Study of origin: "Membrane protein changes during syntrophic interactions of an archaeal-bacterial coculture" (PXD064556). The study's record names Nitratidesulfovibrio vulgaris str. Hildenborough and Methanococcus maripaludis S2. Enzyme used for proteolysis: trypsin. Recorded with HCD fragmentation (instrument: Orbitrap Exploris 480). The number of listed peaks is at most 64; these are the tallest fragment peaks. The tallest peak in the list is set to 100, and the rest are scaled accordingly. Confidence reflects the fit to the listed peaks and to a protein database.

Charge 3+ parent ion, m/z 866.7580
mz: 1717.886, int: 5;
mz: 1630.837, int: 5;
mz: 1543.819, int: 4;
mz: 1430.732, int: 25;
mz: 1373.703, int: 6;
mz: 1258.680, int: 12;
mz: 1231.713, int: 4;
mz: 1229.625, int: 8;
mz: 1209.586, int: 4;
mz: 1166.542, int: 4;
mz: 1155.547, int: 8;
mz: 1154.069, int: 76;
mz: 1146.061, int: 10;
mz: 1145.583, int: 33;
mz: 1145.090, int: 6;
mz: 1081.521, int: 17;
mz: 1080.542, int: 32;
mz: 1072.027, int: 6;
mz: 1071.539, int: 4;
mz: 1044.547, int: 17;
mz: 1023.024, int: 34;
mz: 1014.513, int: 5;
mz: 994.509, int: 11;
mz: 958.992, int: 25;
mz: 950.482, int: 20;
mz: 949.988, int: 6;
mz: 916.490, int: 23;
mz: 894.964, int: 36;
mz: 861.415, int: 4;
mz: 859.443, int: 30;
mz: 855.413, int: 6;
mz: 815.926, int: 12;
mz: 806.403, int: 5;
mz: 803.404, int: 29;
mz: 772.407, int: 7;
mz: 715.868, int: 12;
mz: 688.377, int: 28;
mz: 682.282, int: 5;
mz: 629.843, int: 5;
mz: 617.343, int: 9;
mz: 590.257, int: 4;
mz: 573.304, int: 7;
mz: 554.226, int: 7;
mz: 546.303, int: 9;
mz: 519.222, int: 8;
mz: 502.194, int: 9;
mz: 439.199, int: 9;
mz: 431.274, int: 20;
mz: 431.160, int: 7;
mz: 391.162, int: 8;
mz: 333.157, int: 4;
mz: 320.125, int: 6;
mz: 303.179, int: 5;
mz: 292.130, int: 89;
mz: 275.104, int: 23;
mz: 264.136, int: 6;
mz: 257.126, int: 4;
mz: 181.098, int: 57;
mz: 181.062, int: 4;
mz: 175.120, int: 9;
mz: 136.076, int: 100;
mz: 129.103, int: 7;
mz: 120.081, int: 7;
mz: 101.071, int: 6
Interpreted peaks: 175.120 [y1]; 303.179 [y2]; 431.274 [y3]; 546.303 [y4]; 617.343 [y5]; 688.377 [y6]; 803.404 [y7]; 916.490 [y8]; 1044.547 [y9]; 573.304 [y10 2+]; 1258.680 [y11]; 629.843 [y11 2+]; 1373.703 [y12]; 1430.732 [y13]; 715.868 [y13 2+]; 1543.819 [y14]; 772.407 [y14 2+]; 1630.837 [y15]; 815.926 [y15 2+]; 1717.886 [y16]; 859.443 [y16 2+]; 894.964 [y17 2+]; 958.992 [y18 2+]; 994.509 [y19 2+]; 1023.024 [y20 2+]; 1080.542 [y21 2+]; 1154.069 [y22 2+]; 292.130 [b2]; 439.199 [b3]; 554.226 [b4]; 682.282 [b6]; 949.988 [y18-H2O 2+]; 950.482 [y18-NH3 2+]; 1014.513 [y20-NH3 2+]; 1071.539 [y21-H2O 2+]; 1072.027 [y21-NH3 2+]; 1209.586 [y23-NH3 2+]; 275.104 [b2-NH3]; 264.136 [a2]; 257.126 [internal GAQ]; 320.125 [internal FDG]; 391.162 [internal QFD]; 101.071 [Q immonium]; 120.081 [F immonium]; 136.076 [Y immonium]
Candidate: YQFDGAQASSIGDLTQLDAADKQR
Estimated confidence: confident
Alternative assignments: none
Formula: C110H172N32O41 | Calculated monoisotopic mass: 2597.2358 Da | Precursor mass error: +6.3 ppm | Backbone bonds with an ion: 22 of 23 | From protein: SUF system FeS cluster assembly SufBD core domain-containing protein (DVU_1021, Q72DA8) | Measured neutral mass: 2597.252 Da